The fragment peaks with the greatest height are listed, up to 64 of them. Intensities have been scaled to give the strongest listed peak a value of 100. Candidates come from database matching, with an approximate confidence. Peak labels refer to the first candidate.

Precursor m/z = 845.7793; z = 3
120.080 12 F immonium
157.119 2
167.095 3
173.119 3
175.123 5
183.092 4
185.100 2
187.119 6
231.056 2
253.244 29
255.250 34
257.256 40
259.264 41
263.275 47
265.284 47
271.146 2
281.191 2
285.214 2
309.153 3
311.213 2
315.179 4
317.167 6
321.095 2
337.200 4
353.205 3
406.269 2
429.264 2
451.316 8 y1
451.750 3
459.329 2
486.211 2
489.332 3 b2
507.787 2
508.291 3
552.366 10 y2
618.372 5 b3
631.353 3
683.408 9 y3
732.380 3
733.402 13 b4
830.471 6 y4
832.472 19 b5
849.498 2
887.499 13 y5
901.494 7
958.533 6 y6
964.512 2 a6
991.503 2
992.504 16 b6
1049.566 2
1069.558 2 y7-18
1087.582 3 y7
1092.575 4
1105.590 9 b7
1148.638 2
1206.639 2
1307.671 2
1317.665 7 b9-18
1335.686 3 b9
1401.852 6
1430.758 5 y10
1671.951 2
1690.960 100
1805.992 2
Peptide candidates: {"[+304.2071]-ALEDVC[+57.0215]IETIEAGFMTK[+304.2071]": "99%"}
Formula: C99[13C]14H185N21[15N]4O35S2; Cleavages seen: 14 of 16; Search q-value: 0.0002; Order taken from the database: A1-L2, E8-T9

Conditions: The material is from Cricetulus griseus. Experimental condition: run type: fraction series; strain: CHO-K1 GS; material: cells; extract: tryptic peptides, high pH reversed-phase fraction; fraction: fraction 3. The peptides come from proteins digested with trypsin. MS/MS acquired on timsTOF Pro.